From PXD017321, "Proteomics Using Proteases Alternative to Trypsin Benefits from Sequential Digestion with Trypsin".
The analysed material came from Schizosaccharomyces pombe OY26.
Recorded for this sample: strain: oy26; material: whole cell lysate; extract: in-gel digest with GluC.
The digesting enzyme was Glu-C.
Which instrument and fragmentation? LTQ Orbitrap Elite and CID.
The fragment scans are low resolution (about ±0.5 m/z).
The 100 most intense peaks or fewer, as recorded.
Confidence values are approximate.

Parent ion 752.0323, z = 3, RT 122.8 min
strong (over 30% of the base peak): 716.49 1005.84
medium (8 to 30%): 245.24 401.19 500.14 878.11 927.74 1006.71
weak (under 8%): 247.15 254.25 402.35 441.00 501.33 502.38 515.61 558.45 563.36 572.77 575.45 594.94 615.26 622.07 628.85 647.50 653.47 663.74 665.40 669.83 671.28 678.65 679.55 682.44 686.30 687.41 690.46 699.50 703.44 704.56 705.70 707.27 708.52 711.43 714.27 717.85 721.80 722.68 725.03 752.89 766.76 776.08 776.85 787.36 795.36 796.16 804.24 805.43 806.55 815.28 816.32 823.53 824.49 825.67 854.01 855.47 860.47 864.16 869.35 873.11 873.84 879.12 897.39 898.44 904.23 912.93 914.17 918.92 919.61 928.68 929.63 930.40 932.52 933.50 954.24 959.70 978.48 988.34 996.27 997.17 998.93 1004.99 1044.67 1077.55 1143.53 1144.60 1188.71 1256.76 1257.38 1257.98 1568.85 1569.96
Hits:
- FVTLGFGTPEQFDEWVRPE (0.99)
Mods: none
Molecular formula: C106H148N24O31
Theoretical neutral mass: 2253.0742 Da
Mass error: +0.4 ppm
Bond coverage: 11 of 18
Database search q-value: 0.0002
Source protein: Fumarate hydratase, mitochondrial (fum1, O94552)
Species: Schizosaccharomyces pombe
Order not fixed by the main ion series: F1-V2, T3-L4, G5-F6, P9-Q11, F12-D13, P18-E19
Fragment ions:
m/z 245.24: y2
m/z 247.15: b2
m/z 401.19: y3
m/z 402.35: y3 M+1
m/z 500.14: y4
m/z 501.33: y4 M+1
m/z 665.40: b6
m/z 686.30: y5
m/z 687.41: y5 M+1
m/z 716.49: y11^2+
m/z 766.76: y12^2+
m/z 805.43: b8-H2O
m/z 815.28: y6
m/z 816.32: y6 M+1
m/z 823.53: b8
m/z 878.11: b15^2+
m/z 897.39: y15^2+
m/z 927.74: b16^2+
m/z 1005.84: b17^2+
m/z 1077.55: y8